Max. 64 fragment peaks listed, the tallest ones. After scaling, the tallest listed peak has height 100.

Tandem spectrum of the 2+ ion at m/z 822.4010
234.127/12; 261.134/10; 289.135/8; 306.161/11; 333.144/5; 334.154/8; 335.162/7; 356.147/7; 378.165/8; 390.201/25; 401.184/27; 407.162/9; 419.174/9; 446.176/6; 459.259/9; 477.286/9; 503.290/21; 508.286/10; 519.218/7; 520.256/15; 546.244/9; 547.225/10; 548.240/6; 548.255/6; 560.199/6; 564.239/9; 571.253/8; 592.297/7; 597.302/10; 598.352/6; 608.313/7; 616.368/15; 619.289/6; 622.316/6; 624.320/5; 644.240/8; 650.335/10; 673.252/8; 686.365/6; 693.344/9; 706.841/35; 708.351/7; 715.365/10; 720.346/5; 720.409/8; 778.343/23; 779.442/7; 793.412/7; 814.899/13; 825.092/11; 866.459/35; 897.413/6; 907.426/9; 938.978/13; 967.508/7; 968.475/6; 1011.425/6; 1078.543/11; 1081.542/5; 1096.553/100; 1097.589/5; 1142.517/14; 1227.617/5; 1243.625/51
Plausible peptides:
1. DVWFETSYLLDQK (prob. 99%)
Formula: C77H110N16O24
Calculated monoisotopic mass: 1642.7879 Da
Precursor error: -0.3 ppm
Intensity explained: 55%
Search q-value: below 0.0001
Organism: Flavobacterium johnsoniae
Residues the ladder does not order: D1-V2, D11-K13
Ion assignments:
390.201 → y3
503.290 → y4
616.368 → y5
779.442 → y6
866.459 → y7
967.508 → y8
1096.553 → y9
1243.625 → y10
622.316 → y10++
715.365 → y11++
401.184 → b3
548.255 → b4
778.343 → b6
598.352 → y5-H2O
1078.543 → y9-H2O
706.841 → y11-NH3++
520.256 → a4
306.161 → internal WF-CO
334.154 → internal WF
378.165 → internal FET

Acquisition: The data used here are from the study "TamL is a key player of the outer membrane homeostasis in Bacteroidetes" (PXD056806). The sample analysed here came from Flavobacterium johnsoniae. Sample details: medium: CYE medium. The sample was digested using trypsin. The peptides were measured on timsTOF Pro.